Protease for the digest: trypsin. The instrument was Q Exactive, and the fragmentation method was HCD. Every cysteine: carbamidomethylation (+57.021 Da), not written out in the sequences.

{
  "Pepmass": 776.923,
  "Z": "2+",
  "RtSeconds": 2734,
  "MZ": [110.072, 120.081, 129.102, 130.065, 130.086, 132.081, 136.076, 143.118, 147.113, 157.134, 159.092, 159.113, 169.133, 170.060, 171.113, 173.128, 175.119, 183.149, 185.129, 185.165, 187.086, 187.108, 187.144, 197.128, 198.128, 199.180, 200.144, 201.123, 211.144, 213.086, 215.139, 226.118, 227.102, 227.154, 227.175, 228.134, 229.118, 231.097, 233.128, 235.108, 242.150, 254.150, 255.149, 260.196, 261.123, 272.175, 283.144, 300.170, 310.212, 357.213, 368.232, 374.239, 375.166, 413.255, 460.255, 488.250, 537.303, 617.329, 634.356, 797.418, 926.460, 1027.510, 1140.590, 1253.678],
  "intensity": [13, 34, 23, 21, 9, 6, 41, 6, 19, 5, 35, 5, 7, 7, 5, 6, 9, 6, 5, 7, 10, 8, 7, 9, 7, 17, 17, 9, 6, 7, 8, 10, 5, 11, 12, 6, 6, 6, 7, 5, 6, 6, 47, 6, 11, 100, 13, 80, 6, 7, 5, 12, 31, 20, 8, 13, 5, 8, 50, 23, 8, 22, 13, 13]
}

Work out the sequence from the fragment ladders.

For precursor m/z 776.923 and charge 2+: neutral mass 1551.831 Da.

y ladder, starting at 19.018 for water plus a proton, read from the C-terminus:
y1 147.113: +128.095 = K
y2 260.196: +113.083 = L/I
y3 374.239: +114.043 = N
y4 537.303: +163.064 = Y
y5 634.356: +97.053 = P
y6 797.418: +163.062 = Y
y7 926.460: +129.042 = E
y8 1027.510: +101.050 = T
y9 1140.590: +113.080 = L/I
y10 1253.678: +113.088 = L/I
How far from the last y ion to MH+? 299.16 = perhaps L/I + W (order unknown)

b ladder (N-terminus first), start = proton (1.007):
b2 300.170: +299.163 = perhaps L/I + W (order unknown)
b3 413.255: +113.085 = L/I

What the steps support is [299.163 Da]LLTEYPYNLK; they leave the rest open. Leu and Ile weigh the same, so both are written L.

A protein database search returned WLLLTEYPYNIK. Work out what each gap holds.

- WL: calculated 299.163, observed 299.163
Its calculated mass is 1551.834 Da, and the precursor gives 1551.831.

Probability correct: 0.99
Marked peaks: 272.175 a2; 300.170 b2; 634.356 y5; 136.076 immonium Y; 159.092 immonium W; 375.166 int. PYN; 797.418 y6; 129.102 y1-H2O; 1027.510 y8; 413.255 b3; 147.113 y1; 199.180 int. LL-CO; 1253.678 y10; 488.250 int. PYNI; 1140.590 y9; 374.239 y3; 227.175 int. LL; 261.123 int. YP; 130.086 y1-NH3; 197.128 int. LT-H2O; 926.460 y7; 617.329 y5-NH3; 215.139 int. LT; 357.213 y3-NH3; 233.128 int. YP-CO; 187.144 int. LT-CO; 213.086 int. TE-H2O; 231.097 int. TE; 228.134 int. NI; 260.196 y2; 537.303 y4